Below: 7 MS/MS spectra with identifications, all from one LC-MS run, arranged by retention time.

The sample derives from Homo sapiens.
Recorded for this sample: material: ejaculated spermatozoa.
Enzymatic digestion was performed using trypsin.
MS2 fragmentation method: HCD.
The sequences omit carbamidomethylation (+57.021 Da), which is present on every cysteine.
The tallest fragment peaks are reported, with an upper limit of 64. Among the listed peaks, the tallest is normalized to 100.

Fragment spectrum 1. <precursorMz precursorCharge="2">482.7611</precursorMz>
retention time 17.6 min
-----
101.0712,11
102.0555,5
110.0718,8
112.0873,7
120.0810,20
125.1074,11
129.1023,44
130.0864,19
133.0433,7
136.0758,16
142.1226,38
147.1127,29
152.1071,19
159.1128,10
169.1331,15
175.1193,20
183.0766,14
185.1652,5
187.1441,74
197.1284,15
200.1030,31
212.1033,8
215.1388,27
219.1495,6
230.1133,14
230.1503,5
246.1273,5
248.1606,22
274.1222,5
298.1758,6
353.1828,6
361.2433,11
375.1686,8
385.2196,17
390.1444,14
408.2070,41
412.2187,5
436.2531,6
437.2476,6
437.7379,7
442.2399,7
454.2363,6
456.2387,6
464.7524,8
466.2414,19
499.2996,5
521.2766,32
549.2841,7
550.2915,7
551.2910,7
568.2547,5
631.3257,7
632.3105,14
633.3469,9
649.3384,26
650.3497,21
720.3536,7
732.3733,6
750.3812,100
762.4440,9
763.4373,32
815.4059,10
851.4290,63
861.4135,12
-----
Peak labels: {"147.1127": "y1 +K", "248.1606": "y2 +T", "361.2433": "y3 +L", "521.2766": "y4 +C", "649.3384": "y5 +Q", "750.3812": "y6 +T", "851.4290": "y7 +T", "215.1388": "b2 +LT", "129.1023": "y1-H2O", "130.0864": "y1-NH3", "230.1503": "y2-H2O", "631.3257": "y5-H2O", "632.3105": "y5-NH3", "732.3733": "y6-H2O", "197.1284": "b2-H2O", "298.1758": "b3-H2O", "187.1441": "a2", "212.1033": "int. TQ-H2O", "230.1133": "int. TQ", "246.1273": "int. CL-CO", "274.1222": "int. CL", "375.1686": "int. CLT", "390.1444": "int. TQC", "101.0712": "Q immonium", "133.0433": "C(cam) immonium"}
Best match: LTTQCLTK [very high]
Protein match: Coiled-coil domain-containing protein 40 (CCDC40, Q4G0X9); Taxon: Homo sapiens

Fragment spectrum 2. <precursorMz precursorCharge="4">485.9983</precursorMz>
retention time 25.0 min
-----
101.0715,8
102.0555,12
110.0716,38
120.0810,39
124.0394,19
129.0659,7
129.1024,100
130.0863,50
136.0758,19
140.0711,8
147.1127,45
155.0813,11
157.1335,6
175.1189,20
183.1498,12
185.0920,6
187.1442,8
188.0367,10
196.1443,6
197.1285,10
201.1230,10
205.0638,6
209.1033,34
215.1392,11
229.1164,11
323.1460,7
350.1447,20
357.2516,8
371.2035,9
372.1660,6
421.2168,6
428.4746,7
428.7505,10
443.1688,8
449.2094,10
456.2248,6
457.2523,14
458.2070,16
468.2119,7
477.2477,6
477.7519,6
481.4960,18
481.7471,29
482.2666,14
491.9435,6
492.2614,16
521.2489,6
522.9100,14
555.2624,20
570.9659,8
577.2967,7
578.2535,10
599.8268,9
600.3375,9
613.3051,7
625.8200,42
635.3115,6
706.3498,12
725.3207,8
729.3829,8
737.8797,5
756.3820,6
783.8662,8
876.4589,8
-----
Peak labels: {"147.1127": "y1 +K", "357.2516": "y3 +PI", "492.2614": "y8²⁺", "371.2035": "y9³⁺ +K", "599.8268": "y10²⁺ +S", "737.8797": "y12²⁺ +EF", "570.9659": "y14³⁺ +HV", "428.4746": "y14⁴⁺", "372.1660": "b6²⁺", "129.1024": "y1-H2O", "130.0863": "y1-NH3", "350.1447": "b3-H2O", "449.2094": "b4-H2O", "578.2535": "b5-H2O", "725.3207": "b6-H2O", "783.8662": "b13-H2O²⁺", "102.0555": "a1", "481.4960": "prec-H2O⁴⁺", "481.7471": "prec-NH3⁴⁺", "110.0716": "H immonium", "120.0810": "F immonium"}
Best match: ETHVEFSKEDRPEPIK [high]
Protein match: Sterile alpha motif domain-containing protein 15 (SAMD15, Q9P1V8); Taxon: Homo sapiens

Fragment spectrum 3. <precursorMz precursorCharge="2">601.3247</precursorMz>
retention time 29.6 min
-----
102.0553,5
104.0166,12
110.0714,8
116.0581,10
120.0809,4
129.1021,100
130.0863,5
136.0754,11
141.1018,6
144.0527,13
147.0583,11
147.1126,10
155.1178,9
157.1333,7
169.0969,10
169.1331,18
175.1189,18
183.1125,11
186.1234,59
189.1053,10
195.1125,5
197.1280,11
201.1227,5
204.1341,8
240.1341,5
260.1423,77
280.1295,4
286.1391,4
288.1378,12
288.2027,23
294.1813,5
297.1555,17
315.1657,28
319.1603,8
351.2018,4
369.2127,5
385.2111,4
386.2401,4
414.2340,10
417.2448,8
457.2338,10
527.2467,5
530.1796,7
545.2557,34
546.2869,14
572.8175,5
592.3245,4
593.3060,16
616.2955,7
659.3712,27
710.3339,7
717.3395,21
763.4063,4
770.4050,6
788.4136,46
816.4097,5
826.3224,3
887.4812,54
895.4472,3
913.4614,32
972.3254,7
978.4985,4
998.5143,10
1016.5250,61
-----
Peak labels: {"175.1189": "y1 +R", "288.2027": "y2 +I", "417.2448": "y3 +E", "546.2869": "y4 +E", "659.3712": "y5 +L", "788.4136": "y6 +E", "887.4812": "y7 +V", "1016.5250": "y8 +E", "572.8175": "y9²⁺ +K", "186.1234": "b2 +GK", "315.1657": "b3 +E", "414.2340": "b4 +V", "770.4050": "y6-H2O", "998.5143": "y8-H2O", "169.0969": "b2-NH3", "297.1555": "b3-H2O", "386.2401": "a4", "592.3245": "prec-H2O²⁺", "102.0553": "E immonium"}
Best match: GKEVELEEIR [very high]
Protein match: Leucine-rich repeat and coiled-coil domain-containing protein 1 (LRRCC1, Q9C099); Taxon: Homo sapiens

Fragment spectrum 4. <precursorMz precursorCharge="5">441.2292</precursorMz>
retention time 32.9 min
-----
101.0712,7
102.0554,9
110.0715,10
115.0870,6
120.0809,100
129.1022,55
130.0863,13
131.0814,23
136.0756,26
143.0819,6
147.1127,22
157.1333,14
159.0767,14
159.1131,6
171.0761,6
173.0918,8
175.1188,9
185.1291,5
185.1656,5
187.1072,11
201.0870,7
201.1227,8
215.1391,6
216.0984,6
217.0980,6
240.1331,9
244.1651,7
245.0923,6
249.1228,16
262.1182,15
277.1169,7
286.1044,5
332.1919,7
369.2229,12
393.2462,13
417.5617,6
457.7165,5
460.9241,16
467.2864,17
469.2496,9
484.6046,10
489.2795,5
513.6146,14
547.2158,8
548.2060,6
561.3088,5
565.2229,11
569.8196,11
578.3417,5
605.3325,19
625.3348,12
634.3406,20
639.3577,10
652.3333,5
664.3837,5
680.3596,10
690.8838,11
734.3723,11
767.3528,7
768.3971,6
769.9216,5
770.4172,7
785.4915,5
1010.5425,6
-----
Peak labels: {"147.1127": "y1 +K", "332.1919": "y3 +NA", "469.2496": "y4 +H", "639.3577": "y6 +GL", "768.3971": "y7 +E", "1010.5425": "y9 +NK", "569.8196": "y10²⁺ +K", "634.3406": "y11²⁺ +E", "690.8838": "y12²⁺ +I", "460.9241": "y12³⁺", "484.6046": "y13³⁺ +A", "769.9216": "y14²⁺ +S", "513.6146": "y14³⁺", "262.1182": "b2 +FN", "565.2229": "b5 +TSD", "129.1022": "y1-H2O", "130.0863": "y1-NH3", "201.1227": "y2-NH3", "561.3088": "y10-NH3²⁺", "625.3348": "y11-H2O²⁺", "245.0923": "b2-NH3", "547.2158": "b5-H2O", "131.0814": "int. SA-CO", "157.1333": "int. AI-CO", "159.0767": "int. SA", "159.1131": "int. VS-CO", "185.1291": "int. AI", "187.1072": "int. VS", "216.0984": "int. NT", "102.0554": "E immonium", "110.0715": "H immonium", "120.0809": "F immonium", "770.4172": "y14²⁺ isotope"}
Best match: FNTSDVSAIEKNKEGLHNAK [very high]
Protein match: Hexokinase-1 (HK1, P19367); Taxon: Homo sapiens

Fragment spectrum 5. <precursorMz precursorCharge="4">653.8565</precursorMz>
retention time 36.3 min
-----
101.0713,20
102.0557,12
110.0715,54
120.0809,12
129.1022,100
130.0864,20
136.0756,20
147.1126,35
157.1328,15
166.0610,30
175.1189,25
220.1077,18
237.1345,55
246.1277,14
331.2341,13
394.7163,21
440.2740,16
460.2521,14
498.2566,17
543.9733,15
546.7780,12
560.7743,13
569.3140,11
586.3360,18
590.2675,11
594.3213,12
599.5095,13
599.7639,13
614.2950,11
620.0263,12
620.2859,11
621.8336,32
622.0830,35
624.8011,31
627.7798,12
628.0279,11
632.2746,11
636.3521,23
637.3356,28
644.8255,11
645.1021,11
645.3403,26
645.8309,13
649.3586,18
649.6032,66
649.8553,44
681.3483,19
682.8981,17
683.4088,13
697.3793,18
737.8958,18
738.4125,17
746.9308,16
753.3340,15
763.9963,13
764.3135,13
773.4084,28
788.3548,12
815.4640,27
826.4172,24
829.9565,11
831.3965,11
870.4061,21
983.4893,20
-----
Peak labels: {"147.1126": "y1 +K", "440.2740": "y3 +HR", "569.3140": "y4 +E", "697.3793": "y5 +Q", "826.4172": "y6 +E", "682.8981": "y11²⁺", "746.9308": "y12²⁺ +Q", "815.4640": "y13²⁺ +H", "543.9733": "y13³⁺", "614.2950": "b5", "870.4061": "b7 +QQ", "983.4893": "b8 +L", "560.7743": "b9²⁺ +H", "624.8011": "b10²⁺ +Q", "681.3483": "b11²⁺ +L", "737.8958": "b12²⁺ +L", "773.4084": "b13²⁺ +A", "829.9565": "b14²⁺ +L", "129.1022": "y1-H2O", "130.0864": "y1-NH3", "738.4125": "y12-NH3²⁺", "102.0557": "a1", "649.3586": "prec-H2O⁴⁺", "649.6032": "prec-NH3⁴⁺", "101.0713": "Q immonium", "110.0715": "H immonium", "649.8553": "prec-NH3⁴⁺ isotope"}
Best match: EREQAQQLHQLLALKEQEHRK [very high]
Protein match: Leucine-rich repeat and coiled-coil domain-containing protein 1 (LRRCC1, Q9C099); Taxon: Homo sapiens

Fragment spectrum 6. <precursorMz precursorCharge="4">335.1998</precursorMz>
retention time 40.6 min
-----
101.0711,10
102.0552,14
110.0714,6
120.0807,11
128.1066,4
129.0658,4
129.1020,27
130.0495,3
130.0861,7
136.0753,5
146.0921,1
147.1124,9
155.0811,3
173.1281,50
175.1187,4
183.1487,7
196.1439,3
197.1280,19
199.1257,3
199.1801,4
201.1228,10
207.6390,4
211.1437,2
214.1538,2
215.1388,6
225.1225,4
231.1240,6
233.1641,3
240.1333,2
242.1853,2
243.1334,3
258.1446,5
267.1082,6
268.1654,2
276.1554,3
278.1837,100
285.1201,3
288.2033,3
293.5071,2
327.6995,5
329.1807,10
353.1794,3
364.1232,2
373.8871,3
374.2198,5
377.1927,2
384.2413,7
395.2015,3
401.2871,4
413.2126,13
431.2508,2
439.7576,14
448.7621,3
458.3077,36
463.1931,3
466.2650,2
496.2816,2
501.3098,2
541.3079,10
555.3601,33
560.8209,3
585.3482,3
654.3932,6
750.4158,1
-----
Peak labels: {"147.1124": "y1 +K", "276.1554": "y2 +E", "413.2126": "y3 +H", "541.3079": "y4 +K", "654.3932": "y5 +L", "327.6995": "y5²⁺", "384.2413": "y6²⁺ +L", "448.7621": "y7²⁺ +E", "201.1228": "b2 +SI", "329.1807": "b3 +Q", "129.1020": "y1-H2O", "130.0861": "y1-NH3", "258.1446": "y2-H2O", "395.2015": "y3-H2O", "439.7576": "y7-H2O²⁺", "560.8209": "y9-NH3²⁺", "173.1281": "a2", "101.0711": "Q immonium", "102.0552": "E immonium", "110.0714": "H immonium"}
Best match: SIQIELLKHEK [very high]
Protein match: Leucine-rich repeat and coiled-coil domain-containing protein 1 (LRRCC1, Q9C099); Taxon: Homo sapiens

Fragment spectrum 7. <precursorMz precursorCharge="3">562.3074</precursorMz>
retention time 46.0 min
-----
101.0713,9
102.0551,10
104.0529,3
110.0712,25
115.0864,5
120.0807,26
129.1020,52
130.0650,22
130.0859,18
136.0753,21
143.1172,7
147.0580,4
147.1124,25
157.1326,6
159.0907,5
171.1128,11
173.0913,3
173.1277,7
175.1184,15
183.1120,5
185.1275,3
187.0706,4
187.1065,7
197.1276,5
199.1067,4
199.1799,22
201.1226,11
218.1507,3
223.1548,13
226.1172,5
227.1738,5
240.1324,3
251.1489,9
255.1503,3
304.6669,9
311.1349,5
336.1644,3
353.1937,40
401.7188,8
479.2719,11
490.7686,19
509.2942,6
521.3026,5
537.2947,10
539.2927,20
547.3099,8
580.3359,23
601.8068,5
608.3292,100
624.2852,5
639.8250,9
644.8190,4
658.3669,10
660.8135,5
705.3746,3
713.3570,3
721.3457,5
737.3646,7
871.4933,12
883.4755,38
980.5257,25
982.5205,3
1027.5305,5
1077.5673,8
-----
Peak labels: {"147.1124": "y1 +K", "521.3026": "y4 +NFL", "658.3669": "y5 +H", "883.4755": "y7 +PQ", "980.5257": "y8 +P", "490.7686": "y8²⁺", "1077.5673": "y9 +P", "539.2927": "y9²⁺", "537.2947": "b4", "608.3292": "b5 +A", "304.6669": "b5²⁺", "705.3746": "b6 +P", "353.1937": "b6²⁺", "401.7188": "b7²⁺ +P", "1027.5305": "b9 +PQ", "639.8250": "b11²⁺ +HN", "713.3570": "b12²⁺ +F", "129.1020": "y1-H2O", "130.0859": "y1-NH3", "509.2942": "a4", "580.3359": "a5", "226.1172": "int. PQ", "624.2852": "int. PQHNF", "737.3646": "int. PQHNFL", "101.0713": "Q immonium", "110.0712": "H immonium", "120.0807": "F immonium", "159.0907": "W immonium"}
Best match: RPPWAPPPQHNFLK [very high]
Protein match: MYCBP-associated protein (MYCBPAP, Q8TBZ2); Taxon: Homo sapiens